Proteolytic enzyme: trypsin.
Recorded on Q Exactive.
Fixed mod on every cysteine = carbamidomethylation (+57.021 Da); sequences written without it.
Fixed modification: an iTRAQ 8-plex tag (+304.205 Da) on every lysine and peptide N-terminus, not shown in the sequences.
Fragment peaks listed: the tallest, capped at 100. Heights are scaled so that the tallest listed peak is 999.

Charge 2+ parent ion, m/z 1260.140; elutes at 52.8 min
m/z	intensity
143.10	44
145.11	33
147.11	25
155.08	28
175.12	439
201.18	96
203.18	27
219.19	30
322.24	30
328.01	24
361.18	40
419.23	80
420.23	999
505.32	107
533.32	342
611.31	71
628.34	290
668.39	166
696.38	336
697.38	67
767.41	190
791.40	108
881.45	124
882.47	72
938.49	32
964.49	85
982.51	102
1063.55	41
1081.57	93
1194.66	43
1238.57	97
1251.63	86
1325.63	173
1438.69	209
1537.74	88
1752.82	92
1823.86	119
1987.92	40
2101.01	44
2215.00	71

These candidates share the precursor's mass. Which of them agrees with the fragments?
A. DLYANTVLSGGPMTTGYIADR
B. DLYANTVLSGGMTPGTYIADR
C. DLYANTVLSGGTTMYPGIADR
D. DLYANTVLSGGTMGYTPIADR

C, DLYANTVLSGGTTMYPGIADR. Count of matched b and y ions: 15 for A, 15 for B, 17 for C and 15 for D.

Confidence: almost certain
Peaks accounted for:
* 155.08 = int. PG
* 175.12 = y1
* 361.18 = y3
* 420.23 = b1
* 505.32 = a2
* 533.32 = b2
* 611.31 = y6-NH3
* 628.34 = y6
* 668.39 = a3
* 696.38 = b3
* 767.41 = b4
* 791.40 = y7
* 881.45 = b5
* 964.49 = b6-H2O
* 982.51 = b6
* 1063.55 = b7-H2O
* 1081.57 = b7
* 1194.66 = b8
* 1238.57 = y12
* 1251.63 = precursor-NH3^2
* 1325.63 = y13
* 1438.69 = y14
* 1537.74 = y15
* 1752.82 = y17
* 1823.86 = y18